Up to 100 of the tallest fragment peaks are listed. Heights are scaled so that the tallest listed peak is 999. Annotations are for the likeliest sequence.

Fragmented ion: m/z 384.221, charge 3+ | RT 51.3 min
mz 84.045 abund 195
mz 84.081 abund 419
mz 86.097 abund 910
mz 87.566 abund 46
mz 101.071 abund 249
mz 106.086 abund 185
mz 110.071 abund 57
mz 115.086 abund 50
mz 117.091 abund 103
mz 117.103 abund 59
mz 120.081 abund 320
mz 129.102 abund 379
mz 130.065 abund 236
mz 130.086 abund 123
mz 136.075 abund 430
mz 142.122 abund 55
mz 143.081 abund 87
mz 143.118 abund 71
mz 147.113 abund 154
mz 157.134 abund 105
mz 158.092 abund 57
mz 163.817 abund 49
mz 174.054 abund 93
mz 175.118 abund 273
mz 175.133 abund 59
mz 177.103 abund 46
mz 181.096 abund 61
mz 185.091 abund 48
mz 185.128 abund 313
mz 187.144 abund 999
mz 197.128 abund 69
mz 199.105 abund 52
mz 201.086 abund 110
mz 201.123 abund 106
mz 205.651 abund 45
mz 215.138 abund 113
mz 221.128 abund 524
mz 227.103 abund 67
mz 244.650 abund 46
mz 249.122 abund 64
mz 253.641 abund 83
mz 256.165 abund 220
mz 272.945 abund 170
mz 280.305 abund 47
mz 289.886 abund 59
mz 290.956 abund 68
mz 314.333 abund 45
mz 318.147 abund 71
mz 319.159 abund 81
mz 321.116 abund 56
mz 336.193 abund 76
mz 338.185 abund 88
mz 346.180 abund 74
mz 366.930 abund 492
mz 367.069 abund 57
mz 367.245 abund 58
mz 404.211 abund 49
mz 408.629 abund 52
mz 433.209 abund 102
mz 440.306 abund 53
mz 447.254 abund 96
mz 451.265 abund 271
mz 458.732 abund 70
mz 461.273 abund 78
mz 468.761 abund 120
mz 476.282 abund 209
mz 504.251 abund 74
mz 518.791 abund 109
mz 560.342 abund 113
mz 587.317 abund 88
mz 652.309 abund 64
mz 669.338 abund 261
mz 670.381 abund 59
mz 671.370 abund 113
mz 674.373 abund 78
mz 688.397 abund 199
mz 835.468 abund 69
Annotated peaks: {"147.113": "y1 +K", "319.159": "y3 +GD", "447.254": "y4 +K", "560.342": "y5 +I", "688.397": "y6 +Q", "835.468": "y7 +F", "468.761": "y8(2+) +T", "215.138": "b2 +TI", "129.102": "y1-18", "130.086": "y1-17", "670.381": "y6-18", "671.370": "y6-17", "336.193": "y6-17(2+)", "197.128": "b2-18", "187.144": "a2", "84.045": "Q-17 immonium", "84.081": "K-17 immonium", "86.097": "L/I immonium", "101.071": "Q immonium", "120.081": "F immonium"}
First choice: TITFQIKGDK
Posterior probability: 99%
Formula: C52H87N13O16; Intensity explained: 42%; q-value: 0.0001; Protein: RNA-binding protein KhpB (khpB, A0ABM5M374); Organism: Bacillus atrophaeus

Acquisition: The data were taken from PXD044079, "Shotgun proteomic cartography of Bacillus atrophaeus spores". The material is from Bacillus atrophaeus ATCC 9372. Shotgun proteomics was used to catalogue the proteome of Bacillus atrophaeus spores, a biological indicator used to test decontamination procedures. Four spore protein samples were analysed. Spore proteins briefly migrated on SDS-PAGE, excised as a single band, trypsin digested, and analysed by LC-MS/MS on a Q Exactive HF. The enzyme used for digestion was trypsin. MS instrument: Q Exactive HF.